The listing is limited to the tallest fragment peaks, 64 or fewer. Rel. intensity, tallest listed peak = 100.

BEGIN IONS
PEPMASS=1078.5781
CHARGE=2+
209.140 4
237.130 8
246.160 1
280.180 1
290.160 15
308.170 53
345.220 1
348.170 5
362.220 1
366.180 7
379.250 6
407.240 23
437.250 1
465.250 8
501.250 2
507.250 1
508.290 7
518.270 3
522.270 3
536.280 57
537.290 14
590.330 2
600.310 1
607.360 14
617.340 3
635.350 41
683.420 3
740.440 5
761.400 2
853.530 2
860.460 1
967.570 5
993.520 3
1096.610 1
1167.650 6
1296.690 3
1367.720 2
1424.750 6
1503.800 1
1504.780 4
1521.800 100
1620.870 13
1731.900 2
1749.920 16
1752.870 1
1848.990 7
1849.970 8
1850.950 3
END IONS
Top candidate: GIHVEVPGAEAENLGPLQVAR - 99%
Modified residues: none
Error: +1.4 ppm
Explained intensity: 86%
Cleavages seen: 16 of 20
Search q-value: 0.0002
Observed mass: 2155.142 Da
Order not fixed by the main ion series: G1-I2, P16-Q18, A20-R21
Peak assignments:
y2 246.160
y3 345.220
y6 683.420
y7 740.440
y8 853.530
y9 967.570
y10 1096.610
y11 1167.650
y12 1296.690
y13 1367.720
y14 1424.750
y15 1521.800
y15 2+ 761.400
y16 1620.870
y17 1749.920
y18 1848.990
y19 2+ 993.520
b3 308.170
b4 407.240
b5 536.280
b6 635.350
b9 860.460
y15-H2O 1503.800
y15-NH3 1504.780
y17-H2O 1731.900
b3-H2O 290.160
b5-H2O 518.270
b6-H2O 617.340
a3 280.180
a5 508.290
a6 607.360
internal HVE 366.180

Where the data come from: In terms of species, the sample is from Rattus norvegicus. Digestion: trypsin. Acquisition instrument: Q Exactive HF-X.